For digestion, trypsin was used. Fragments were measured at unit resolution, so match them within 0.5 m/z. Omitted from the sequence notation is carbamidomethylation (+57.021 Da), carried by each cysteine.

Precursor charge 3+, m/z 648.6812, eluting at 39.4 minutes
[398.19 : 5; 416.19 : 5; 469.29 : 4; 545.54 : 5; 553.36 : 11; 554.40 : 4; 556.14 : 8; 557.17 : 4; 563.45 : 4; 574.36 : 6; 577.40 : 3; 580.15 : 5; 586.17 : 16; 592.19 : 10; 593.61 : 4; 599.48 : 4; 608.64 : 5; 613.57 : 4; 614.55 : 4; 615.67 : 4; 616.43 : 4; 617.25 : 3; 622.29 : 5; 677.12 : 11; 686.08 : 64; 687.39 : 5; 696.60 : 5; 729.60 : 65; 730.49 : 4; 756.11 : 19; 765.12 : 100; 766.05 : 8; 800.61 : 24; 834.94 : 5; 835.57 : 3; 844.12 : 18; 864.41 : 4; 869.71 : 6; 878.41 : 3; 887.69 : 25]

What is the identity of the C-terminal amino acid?
That is arginine (R).

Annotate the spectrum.
416.19 [b5]; 469.29 [b6-H2O]; 545.54 [y10^2]; 553.36 [y5]; 554.40 [y5+i]; 574.36 [b7]; 586.17 [y18-H2O^3]; 592.19 [y18^3]; 677.12 [y13-H2O^2]; 686.08 [y13^2]; 729.60 [y14^2]; 756.11 [y15-H2O^2]; 765.12 [y15^2]; 800.61 [y16^2]; 844.12 [y17^2]; 887.69 [y18^2]

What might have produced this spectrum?
GLSSAASPSPHGTLQPAPLR (confidence 99%)

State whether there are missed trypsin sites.
No.